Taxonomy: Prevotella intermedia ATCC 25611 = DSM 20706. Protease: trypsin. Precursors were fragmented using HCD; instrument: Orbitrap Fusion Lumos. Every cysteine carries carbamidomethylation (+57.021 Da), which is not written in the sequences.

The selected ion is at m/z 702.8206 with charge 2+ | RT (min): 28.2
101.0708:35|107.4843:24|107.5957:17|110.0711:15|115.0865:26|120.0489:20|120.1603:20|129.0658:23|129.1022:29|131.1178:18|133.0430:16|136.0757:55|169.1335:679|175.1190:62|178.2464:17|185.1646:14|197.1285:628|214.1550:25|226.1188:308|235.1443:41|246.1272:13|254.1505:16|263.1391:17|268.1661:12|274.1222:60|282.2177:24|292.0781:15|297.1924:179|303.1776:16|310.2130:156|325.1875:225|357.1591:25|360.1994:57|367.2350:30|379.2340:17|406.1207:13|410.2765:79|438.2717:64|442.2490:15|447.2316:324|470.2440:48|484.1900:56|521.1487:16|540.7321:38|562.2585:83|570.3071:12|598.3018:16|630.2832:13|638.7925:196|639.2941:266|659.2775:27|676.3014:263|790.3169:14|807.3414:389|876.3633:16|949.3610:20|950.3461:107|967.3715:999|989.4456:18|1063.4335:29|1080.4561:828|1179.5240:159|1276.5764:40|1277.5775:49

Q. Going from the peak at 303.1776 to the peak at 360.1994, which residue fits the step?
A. Taking the difference yields 57.0218, in agreement with glycine (G), residue mass 57.0215.

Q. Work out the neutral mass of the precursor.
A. Result 1403.627 Da; calc: (m/z − 1.00728) × 2.

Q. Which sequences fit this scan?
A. GAPVICMNDSGGAR - 0.99

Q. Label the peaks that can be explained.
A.
mz,ion
101.0708,a2
129.0658,b2
133.0430,imm. C(cam)
169.1335,int. PV-CO
175.1190,y1
197.1285,int. PV
226.1188,b3
246.1272,int. IC-CO
268.1661,int. APV
274.1222,int. IC
292.0781,int. CM
297.1924,a4
303.1776,y3
310.2130,int. PVI
325.1875,b4
360.1994,y4
406.1207,int. CMN
410.2765,a5
438.2717,b5
447.2316,y5
470.2440,int. PVIC
484.1900,y9++
521.1487,int. CMND
540.7321,y10++
562.2585,y6
570.3071,a6
598.3018,b6
630.2832,y12-NH3++
638.7925,y12++
639.2941,y12++ 13C
659.2775,y7-NH3
676.3014,y7
790.3169,y8-NH3
807.3414,y8
949.3610,y9-H2O
950.3461,y9-NH3
967.3715,y9
1063.4335,y10-NH3
1080.4561,y10
1179.5240,y11
1276.5764,y12
1277.5775,y12 13C

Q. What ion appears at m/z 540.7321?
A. It is y10++ at m/z 540.7321: the last 10 residues (ICMNDSGGAR), charge 2+.

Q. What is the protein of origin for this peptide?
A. Propionyl-CoA carboxylase beta chain (CTM62_01615, A0A2D3L4R1), residues 122 to 135; the same sequence is also encoded elsewhere (other genes: 6).

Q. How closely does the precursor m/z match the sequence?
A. The mass error is -1.4 ppm, as the calculated m/z is 702.8216.

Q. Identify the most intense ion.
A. The m/z 967.3715 peak is y9, meaning the last 9 residues (CMNDSGGAR), charge 1+.